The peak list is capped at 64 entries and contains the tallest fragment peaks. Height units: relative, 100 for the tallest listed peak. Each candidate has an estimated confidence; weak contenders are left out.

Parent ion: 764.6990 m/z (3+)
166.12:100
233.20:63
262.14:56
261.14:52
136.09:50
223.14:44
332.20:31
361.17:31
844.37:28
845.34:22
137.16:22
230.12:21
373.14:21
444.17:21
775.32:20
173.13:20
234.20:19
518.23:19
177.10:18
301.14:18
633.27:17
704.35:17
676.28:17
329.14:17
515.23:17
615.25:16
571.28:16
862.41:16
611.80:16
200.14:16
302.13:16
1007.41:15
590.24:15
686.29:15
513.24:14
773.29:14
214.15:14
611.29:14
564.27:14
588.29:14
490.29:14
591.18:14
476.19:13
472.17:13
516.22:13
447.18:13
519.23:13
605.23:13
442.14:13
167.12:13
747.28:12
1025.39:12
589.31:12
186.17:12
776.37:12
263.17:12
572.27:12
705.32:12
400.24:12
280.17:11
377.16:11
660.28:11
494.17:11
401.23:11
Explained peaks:
166.12 y1
223.14 y2
280.17 y3
494.17 y5
261.14 b2
332.20 b3
518.23 b5
633.27 b6
704.35 b7
775.32 b8
862.41 b9
1025.39 b10
262.14 y3-18
377.16 y4-18
476.19 y5-18
590.24 y6-18
615.25 b6-18
686.29 b7-18
844.37 b9-18
611.29 b12-18(2+)
233.20 a2
490.29 a5
676.28 a7
1007.41 b10-18 or b19(2+)
136.09 imm. Y
776.37 b8 iso1
Putative IDs:
1. FLAADDAASYITAQVFNVDGGF (0.99)
Mods: none
Molecular formula: C105H150N24O34
Precursor error: +0.2 ppm
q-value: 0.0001
Taxon: Trichodesmium erythraeum
Observed mass: 2291.075 Da
Residues the ladder does not order: F1-L2, A4-D5, I11-N17, V18-D19

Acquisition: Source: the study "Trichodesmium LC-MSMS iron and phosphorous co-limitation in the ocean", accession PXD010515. The biological material was derived from Trichodesmium erythraeum IMS101. Sample conditions: strain: IMS101. enzyme=trypsin. The instrument in this experiment was Orbitrap Fusion. Fragment m/z values are accurate only to about 0.5.